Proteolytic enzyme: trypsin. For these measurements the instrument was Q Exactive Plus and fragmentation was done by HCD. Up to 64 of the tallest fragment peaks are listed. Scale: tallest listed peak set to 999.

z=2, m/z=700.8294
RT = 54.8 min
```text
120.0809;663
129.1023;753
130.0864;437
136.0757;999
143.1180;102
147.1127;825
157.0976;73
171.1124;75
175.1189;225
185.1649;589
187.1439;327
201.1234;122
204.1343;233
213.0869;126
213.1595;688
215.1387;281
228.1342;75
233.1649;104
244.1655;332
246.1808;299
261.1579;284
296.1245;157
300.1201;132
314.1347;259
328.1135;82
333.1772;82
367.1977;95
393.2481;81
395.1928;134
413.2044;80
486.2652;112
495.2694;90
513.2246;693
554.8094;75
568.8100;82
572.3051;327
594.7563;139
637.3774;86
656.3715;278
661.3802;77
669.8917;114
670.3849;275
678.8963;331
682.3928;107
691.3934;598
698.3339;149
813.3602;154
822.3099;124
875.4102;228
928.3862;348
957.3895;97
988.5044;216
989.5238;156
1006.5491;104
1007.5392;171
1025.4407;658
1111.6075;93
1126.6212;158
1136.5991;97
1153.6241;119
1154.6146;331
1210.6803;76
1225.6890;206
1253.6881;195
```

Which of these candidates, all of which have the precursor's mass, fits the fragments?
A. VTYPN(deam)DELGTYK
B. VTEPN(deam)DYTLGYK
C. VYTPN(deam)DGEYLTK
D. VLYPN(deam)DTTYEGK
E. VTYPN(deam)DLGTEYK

D, which is VLYPN(deam)DTTYEGK.

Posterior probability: 0.99
Peaks accounted for: 147.11 y1 | 204.13 y2 | 333.18 y3 | 698.33 y6 | 813.36 y7 | 928.39 y8 | 1025.44 y9 | 513.22 y9^2 | 594.76 y10^2 | 213.16 b2 | 129.10 y1-H2O | 130.09 y1-NH3 | 185.16 a2 | 328.11 internal PN(deam)D | 136.08 Y immonium